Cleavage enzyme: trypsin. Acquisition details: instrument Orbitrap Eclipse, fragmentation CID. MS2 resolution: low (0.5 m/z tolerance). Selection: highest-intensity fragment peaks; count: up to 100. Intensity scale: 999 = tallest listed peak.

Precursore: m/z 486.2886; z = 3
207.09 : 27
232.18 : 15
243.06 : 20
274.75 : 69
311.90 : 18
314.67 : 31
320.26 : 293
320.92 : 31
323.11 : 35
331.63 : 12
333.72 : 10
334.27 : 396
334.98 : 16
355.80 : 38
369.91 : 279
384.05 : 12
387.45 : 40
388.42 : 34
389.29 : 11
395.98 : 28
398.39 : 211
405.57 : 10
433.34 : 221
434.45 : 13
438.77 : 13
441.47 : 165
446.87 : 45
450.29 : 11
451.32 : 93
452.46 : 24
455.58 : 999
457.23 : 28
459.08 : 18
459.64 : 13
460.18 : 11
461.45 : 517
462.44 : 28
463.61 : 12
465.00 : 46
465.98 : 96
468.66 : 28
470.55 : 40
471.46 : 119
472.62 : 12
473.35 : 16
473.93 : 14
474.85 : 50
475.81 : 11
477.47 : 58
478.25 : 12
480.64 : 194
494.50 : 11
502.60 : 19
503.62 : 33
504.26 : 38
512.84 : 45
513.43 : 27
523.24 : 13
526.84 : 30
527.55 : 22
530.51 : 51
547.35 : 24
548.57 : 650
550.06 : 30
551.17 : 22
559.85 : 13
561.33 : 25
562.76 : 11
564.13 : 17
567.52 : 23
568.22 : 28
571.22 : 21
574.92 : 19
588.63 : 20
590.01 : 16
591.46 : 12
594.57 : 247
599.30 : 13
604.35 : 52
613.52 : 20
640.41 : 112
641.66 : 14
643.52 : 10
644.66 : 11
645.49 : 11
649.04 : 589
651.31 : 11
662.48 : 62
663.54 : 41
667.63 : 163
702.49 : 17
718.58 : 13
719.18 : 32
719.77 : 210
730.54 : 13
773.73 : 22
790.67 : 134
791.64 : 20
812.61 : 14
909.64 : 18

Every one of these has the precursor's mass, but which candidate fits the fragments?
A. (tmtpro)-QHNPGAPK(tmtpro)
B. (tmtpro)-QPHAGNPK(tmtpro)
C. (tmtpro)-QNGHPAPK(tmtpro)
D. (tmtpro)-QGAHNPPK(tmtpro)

Pick B, (tmtpro)-QPHAGNPK(tmtpro). Totals of matched b and y ions: 10 for A, 18 for B, 10 for C and 12 for D.

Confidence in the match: 99%
Assigned peaks: {"334.27": "b3 2+", "369.91": "b4 2+", "395.98": "y5 2+", "398.39": "b5 2+", "433.34": "b1", "434.45": "b1 isotope", "451.32": "y1", "452.46": "y1 isotope", "455.58": "b6 2+", "480.64": "parent-H2O 3+", "548.57": "y2", "662.48": "y3", "667.63": "b3", "719.77": "y4", "790.67": "y5", "791.64": "y5 isotope"}